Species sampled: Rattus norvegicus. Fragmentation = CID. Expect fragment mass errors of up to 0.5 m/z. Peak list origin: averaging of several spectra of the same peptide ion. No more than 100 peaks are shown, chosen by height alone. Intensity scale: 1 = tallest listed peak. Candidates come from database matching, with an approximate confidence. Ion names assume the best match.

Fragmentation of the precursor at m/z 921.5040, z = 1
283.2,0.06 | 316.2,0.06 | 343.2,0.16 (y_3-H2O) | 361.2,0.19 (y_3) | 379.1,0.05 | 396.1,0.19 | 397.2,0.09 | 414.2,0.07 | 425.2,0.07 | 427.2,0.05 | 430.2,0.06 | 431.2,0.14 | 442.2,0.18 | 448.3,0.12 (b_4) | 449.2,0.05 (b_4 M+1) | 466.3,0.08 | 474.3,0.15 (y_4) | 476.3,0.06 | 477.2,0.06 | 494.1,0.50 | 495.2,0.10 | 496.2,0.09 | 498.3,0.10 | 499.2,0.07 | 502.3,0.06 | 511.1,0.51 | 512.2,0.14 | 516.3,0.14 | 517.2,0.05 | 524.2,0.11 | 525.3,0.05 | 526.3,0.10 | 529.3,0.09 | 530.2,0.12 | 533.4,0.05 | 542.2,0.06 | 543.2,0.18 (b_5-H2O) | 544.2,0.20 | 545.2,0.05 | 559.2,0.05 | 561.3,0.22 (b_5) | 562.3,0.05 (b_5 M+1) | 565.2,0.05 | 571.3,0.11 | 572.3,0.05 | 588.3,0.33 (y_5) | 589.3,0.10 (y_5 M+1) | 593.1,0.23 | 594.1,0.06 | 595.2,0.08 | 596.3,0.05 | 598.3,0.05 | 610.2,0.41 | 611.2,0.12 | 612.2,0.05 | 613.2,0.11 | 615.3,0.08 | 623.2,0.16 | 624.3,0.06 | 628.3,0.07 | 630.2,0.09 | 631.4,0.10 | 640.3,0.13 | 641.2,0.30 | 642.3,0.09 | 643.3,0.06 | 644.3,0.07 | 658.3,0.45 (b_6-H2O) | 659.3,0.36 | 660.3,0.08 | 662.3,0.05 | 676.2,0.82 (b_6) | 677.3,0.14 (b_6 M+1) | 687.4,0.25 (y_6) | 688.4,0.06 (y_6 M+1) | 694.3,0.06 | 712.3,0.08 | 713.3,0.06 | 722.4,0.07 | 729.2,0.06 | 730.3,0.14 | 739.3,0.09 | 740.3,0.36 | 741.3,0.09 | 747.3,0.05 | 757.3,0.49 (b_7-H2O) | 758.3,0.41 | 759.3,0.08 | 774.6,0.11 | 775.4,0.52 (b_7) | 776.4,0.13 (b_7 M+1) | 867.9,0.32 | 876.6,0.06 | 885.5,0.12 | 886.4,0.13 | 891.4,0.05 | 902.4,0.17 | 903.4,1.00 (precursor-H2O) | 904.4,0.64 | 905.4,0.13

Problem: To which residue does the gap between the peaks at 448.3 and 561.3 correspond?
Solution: Difference 113.0, in line with leucine or isoleucine (L/I) (residue mass 113.1).

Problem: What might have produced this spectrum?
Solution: FSVNLDVK
Confidence: firm, 99%

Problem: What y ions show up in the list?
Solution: y3, y4, y5 and y6.

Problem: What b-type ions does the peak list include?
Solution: b4, b5, b6 and b7.